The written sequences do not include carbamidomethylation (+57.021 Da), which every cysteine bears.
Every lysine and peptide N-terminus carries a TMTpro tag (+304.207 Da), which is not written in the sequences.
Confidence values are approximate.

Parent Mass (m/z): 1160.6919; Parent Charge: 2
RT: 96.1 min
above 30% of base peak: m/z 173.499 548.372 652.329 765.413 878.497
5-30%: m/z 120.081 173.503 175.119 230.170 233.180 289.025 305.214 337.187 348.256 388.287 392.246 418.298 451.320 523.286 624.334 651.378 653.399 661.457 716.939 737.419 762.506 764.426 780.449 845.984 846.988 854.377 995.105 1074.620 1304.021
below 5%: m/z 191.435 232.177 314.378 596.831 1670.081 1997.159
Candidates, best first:
1) SMEILPVGTLNVTLPK	very high
Mods: only the fixed ones
Elemental formula: C93[13C]14H184N20[15N]4O29S
Precursor mass error: -1.7 ppm
Backbone bonds with an ion: 10 of 15
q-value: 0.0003
Peak labels:
- 451.320: y1
- 548.372: y2
- 661.457: y3
- 762.506: y4
- 392.246: b1
- 523.286: b2
- 652.329: b3
- 765.413: b4
- 878.497: b5
- 1074.620: b7
- 624.334: a3
- 737.419: a4
- 305.214: intact tag

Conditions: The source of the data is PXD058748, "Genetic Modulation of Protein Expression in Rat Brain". Organism(s): Rattus norvegicus. Whole brain lysed in urea, Lys-C and trypsin digestion, 11-plex or 16-plex TMT labelling, offline basic reversed-phase fractionation, acidic LC-MS/MS on Orbitrap Fusion. Sample details: material: whole brain. Proteins were proteolysed with trypsin. The instrument was Orbitrap Fusion, and the fragmentation method was HCD.